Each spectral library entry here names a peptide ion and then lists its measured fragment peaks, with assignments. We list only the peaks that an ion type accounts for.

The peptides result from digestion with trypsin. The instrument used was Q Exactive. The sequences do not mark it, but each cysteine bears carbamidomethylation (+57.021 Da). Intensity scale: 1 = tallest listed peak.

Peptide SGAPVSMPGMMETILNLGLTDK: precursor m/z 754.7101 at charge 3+
  102.0551;0.101 <imm E>
  104.0531;0.590 <imm M>
  117.0657;0.063 <a2>
  129.1018;0.185 <y1-H2O>
  130.0858;0.116 <y1-NH3>
  143.1176;0.046 <LG-CO internal>
  145.0607;0.454 <b2>
  147.1126;0.187 <y1>
  155.0811;0.287 <PG internal>
  169.1330;0.521 <PV-CO internal>
  171.1120;0.057 <LG internal>
  187.1435;0.189 <TI-CO internal>
  197.1279;0.271 <PV internal>
  200.1389;0.092 <LN-CO internal>
  215.1373;0.126 <TI internal>
  216.0967;0.137 <b3>
  226.1169;0.050 <GAP internal>
  228.1335;0.276 <LN internal>
  233.0951;0.044 <ME-CO internal>
  261.0895;0.124 <ME internal>
  262.1391;0.263 <y2>
  266.1486;0.292 <PVS-H2O internal>
  284.1600;0.387 <PVS internal>
  285.1553;0.110 <a4>
  286.1212;0.386 <MPG internal>
  313.1487;0.099 <b4>
  341.2174;0.050 <ILN internal>
  345.1753;0.050 <y3-H2O>
  363.1855;0.457 <y3>
  384.2226;0.063 <a5>
  398.2379;0.094 <LNLG internal>
  412.2158;0.073 <b5>
  476.2702;0.092 <y4>
  533.2910;0.742 <y5>
  546.2006;0.284 <PGMME internal>
  612.2763;0.076 <b7-H2O>
  630.2864;0.083 <b7>
  646.3756;0.500 <y6>
  647.2498;0.191 <PGMMET internal>
  743.3935;0.117 <y7-NH3>
  760.4189;0.776 <y7>
  856.4692;0.037 <y8-NH3>
  873.5039;1.000 <y8>
  915.3901;0.066 <b10>
  986.5813;0.205 <y9>
  1087.6200;0.234 <y10>
  1216.6646;0.110 <y11>
Reliability: 99%

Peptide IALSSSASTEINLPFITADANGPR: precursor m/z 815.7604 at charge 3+
  175.1194;0.020 <y1>
  185.1288;0.068 <b2>
  200.1400;0.012 <IN-CO internal>
  215.1397;0.011 <IT internal>
  217.1340;0.123 <PF-CO internal>
  228.1348;0.028 <IN internal>
  245.1289;0.138 <PF internal>
  298.2141;0.015 <b3>
  312.1679;0.013 <y3-NH3>
  325.1872;0.014 <NLP internal>
  329.1940;0.077 <y3>
  358.2128;0.027 <LPF internal>
  367.2354;0.011 <b4-H2O>
  443.2372;0.011 <y4>
  459.2622;0.012 <PFIT internal>
  514.2743;0.160 <y5>
  612.3373;0.017 <b7-H2O>
  629.3015;0.091 <y6>
  630.3479;0.013 <b7>
  700.3373;0.128 <y7>
  784.3665;0.016 <y8-NH3>
  800.4153;0.014 <b9-H2O>
  801.3861;0.447 <y8>
  914.4698;0.276 <y9>
  929.4596;0.059 <b10-H2O>
  947.4682;0.075 <b10>
  1060.5557;0.018 <b11>
  1061.5405;0.215 <y10>
  1140.5798;0.021 <y11-H2O>
  1141.5714;0.055 <y11-NH3>
  1156.5796;0.015 <b12-H2O>
  1158.5918;1.000 <y11>
  1174.5972;0.069 <b12>
  1271.6709;0.043 <y12>
  1287.6823;0.040 <b13>
  1385.7173;0.038 <y13>
Reliability: 99%